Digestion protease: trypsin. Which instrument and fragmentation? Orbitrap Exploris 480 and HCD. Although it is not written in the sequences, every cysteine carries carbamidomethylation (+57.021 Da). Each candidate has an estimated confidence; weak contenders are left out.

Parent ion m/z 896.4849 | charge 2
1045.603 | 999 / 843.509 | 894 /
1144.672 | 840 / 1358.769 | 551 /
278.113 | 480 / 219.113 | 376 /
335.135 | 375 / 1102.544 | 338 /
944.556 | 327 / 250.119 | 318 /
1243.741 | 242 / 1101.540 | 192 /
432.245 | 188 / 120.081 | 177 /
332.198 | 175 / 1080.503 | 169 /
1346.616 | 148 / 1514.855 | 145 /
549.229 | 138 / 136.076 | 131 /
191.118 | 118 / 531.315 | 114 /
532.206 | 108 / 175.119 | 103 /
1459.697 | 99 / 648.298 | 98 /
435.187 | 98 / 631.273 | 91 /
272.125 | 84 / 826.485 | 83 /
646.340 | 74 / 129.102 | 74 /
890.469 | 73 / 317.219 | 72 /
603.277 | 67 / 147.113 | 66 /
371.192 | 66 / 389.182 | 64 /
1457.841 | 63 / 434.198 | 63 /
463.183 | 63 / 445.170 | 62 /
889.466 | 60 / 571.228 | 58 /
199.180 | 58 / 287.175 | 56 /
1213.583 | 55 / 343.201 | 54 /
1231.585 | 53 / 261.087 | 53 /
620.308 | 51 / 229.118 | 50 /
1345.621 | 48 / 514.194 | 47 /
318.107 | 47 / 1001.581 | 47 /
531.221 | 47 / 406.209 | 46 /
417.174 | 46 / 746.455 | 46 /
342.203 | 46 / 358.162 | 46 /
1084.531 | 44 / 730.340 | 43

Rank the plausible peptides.
NYGVDVVTTPPIVVYR
P(correct): 0.99

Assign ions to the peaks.
ion	m/z
y9	1045.603
y7	843.509
y10	1144.672
y12	1358.769
b2	278.113
b3	335.135
y8	944.556
a2	250.119
y11	1243.741
y14	1514.855
b5	549.229
immonium Y	136.076
b5-NH3	532.206
y1	175.119
b6	648.298
YGVD internal	435.187
b6-NH3	631.273
GVD internal	272.125
y7-NH3	826.485
GVDV internal	371.192
y13	1457.841
b2-NH3	261.087
a6	620.308
b3-NH3	318.107
b5-H2O	531.221
b4-NH3	417.174
y6	746.455
b7-NH3	730.340

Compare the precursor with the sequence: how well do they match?
m/z (calc) = 896.4856; error = -0.8 ppm.

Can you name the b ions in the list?
b2, b3, b5 and b6.

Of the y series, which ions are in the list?
y1, y6, y7, y8, y9, y10, y11, y12, y13 and y14.